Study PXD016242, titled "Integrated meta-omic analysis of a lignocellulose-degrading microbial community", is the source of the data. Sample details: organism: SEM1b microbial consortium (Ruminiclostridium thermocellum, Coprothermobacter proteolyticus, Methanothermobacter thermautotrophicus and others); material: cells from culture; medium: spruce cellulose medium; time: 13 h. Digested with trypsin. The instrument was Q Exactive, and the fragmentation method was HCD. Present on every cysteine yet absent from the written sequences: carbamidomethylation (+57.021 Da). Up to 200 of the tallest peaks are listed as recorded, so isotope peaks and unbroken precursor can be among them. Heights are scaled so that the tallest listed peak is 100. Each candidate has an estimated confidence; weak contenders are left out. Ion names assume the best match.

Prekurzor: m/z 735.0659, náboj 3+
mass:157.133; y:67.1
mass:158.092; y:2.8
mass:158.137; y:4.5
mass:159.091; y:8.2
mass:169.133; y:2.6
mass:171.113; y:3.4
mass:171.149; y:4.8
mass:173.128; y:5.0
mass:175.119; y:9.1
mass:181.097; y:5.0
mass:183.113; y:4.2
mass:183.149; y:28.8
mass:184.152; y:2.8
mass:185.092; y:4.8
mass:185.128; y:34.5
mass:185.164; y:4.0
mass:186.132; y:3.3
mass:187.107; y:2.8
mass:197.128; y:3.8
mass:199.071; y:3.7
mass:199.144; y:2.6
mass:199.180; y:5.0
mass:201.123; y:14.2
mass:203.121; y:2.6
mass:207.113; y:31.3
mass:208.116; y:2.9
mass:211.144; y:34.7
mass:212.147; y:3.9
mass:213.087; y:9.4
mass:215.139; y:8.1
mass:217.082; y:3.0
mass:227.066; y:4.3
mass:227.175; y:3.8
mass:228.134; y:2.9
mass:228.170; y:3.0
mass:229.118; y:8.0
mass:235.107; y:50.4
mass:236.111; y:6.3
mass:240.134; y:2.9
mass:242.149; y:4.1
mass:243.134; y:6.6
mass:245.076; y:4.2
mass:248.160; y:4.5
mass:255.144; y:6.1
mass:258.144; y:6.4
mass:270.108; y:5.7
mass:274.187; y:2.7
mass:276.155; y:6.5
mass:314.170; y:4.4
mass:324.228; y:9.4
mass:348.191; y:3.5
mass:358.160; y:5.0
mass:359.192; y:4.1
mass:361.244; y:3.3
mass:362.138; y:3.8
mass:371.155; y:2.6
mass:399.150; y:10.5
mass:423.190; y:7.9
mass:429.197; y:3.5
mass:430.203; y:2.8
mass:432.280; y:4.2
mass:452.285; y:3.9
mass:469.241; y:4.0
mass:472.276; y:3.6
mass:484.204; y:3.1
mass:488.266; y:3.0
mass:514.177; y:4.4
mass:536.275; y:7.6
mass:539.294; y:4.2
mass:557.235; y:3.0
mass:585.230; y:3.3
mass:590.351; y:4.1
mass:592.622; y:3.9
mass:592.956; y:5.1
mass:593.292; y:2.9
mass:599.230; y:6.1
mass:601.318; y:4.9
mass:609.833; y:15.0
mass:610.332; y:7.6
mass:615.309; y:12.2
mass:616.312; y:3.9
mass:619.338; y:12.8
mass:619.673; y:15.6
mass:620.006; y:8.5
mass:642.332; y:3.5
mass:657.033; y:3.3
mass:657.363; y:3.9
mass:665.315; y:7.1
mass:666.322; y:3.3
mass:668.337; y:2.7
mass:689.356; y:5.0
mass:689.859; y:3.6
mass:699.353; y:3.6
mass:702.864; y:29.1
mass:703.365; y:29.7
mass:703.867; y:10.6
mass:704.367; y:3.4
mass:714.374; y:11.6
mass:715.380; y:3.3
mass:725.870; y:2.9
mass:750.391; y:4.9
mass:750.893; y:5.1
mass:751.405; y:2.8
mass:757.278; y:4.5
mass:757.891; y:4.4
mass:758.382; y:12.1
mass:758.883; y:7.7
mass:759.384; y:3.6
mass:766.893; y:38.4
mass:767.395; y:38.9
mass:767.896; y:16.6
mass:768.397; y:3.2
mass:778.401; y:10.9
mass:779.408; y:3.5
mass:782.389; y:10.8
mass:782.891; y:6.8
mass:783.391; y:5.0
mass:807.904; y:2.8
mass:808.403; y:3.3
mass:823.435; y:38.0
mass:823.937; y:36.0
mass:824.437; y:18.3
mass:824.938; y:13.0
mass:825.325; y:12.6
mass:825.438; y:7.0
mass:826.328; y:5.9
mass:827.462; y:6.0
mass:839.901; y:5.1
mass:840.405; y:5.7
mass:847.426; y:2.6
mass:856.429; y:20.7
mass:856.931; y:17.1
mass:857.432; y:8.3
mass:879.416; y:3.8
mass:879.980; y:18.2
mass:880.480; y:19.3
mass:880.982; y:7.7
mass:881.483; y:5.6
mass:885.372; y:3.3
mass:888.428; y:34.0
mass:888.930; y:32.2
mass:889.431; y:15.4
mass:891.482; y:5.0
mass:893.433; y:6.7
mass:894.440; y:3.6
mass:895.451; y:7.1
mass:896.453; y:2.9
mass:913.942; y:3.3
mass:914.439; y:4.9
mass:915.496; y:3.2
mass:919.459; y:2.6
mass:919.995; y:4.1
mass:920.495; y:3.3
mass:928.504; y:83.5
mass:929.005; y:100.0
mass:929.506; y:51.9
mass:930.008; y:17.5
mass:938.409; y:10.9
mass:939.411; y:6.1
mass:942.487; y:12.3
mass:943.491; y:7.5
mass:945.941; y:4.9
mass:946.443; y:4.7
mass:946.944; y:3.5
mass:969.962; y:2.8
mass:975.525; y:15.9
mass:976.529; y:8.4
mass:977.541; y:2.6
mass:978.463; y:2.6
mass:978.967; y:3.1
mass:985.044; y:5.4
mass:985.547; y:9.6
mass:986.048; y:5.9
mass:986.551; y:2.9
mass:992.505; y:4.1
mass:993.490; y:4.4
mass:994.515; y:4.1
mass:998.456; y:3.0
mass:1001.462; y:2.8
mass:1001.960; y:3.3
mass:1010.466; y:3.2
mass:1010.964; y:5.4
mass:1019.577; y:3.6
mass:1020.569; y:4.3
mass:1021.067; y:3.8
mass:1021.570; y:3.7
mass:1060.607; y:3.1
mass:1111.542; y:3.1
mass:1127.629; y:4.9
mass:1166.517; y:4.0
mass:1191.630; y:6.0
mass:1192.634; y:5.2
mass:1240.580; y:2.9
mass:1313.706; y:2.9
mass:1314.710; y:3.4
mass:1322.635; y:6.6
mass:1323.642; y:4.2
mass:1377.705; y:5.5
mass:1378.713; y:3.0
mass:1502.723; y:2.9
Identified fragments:
| m/z | ion |
|---|---|
| 158.092 | y1-NH3 |
| 175.119 | y1 |
| 207.113 | a2 |
| 208.116 | a2 M+1 |
| 235.107 | b2 |
| 236.111 | b2 M+1 |
| 255.144 | y2-NH3 |
| 324.228 | internal LPL |
| 348.191 | b3 |
| 430.203 | internal GESR |
| 452.285 | internal PLIQ |
| 488.266 | y9 2+ |
| 539.294 | y5 |
| 601.318 | y11-NH3 2+ |
| 609.833 | y11 2+ |
| 610.332 | y11 2+ M+1 |
| 619.338 | y17 3+ |
| 619.673 | y17 3+ M+1 |
| 620.006 | y17 3+ M+2 |
| 657.033 | y18 3+ |
| 657.363 | y18 3+ M+1 |
| 668.337 | y6 |
| 702.864 | y13 2+ |
| 703.365 | y13 2+ M+1 |
| 703.867 | y13 2+ M+2 |
| 704.367 | y13 2+ M+3 |
| 757.891 | y14-H2O 2+ |
| 758.382 | y14-NH3 2+ |
| 758.883 | y14-NH3 2+ M+1 |
| 759.384 | y14-NH3 2+ M+2 |
| 766.893 | y14 2+ |
| 767.395 | y14 2+ M+1 |
| 767.896 | y14 2+ M+2 |
| 768.397 | y14 2+ M+3 |
| 823.435 | y15 2+ |
| 823.937 | y15 2+ M+1 |
| 824.437 | y15 2+ M+2 |
| 824.938 | y15 2+ M+3 |
| 879.980 | y16 2+ |
| 880.480 | y16 2+ M+1 |
| 880.982 | y16 2+ M+2 |
| 881.483 | y16 2+ M+3 |
| 919.995 | y17-NH3 2+ |
| 920.495 | y17-NH3 2+ M+1 |
| 928.504 | y17 2+ |
| 929.005 | y17 2+ M+1 |
| 929.506 | y17 2+ M+2 |
| 930.008 | y17 2+ M+3 |
| 975.525 | y9 |
| 976.529 | y9 M+1 |
| 985.044 | y18 2+ |
| 985.547 | y18 2+ M+1 |
| 986.048 | y18 2+ M+2 |
| 986.551 | y18 2+ M+3 |
| 1020.569 | y19 2+ |
| 1021.067 | y19 2+ M+1 |
| 1021.570 | y19 2+ M+2 |
First choice: YALPLIQGESRPPIED[Dehydrated]GLPR
Certainty: favoured, 75%
Alternative assignments: YALPLIQGESRPPIE[Dehydrated]DGLPR (outside chance, 10%)
Measured neutral mass: 2202.176 Da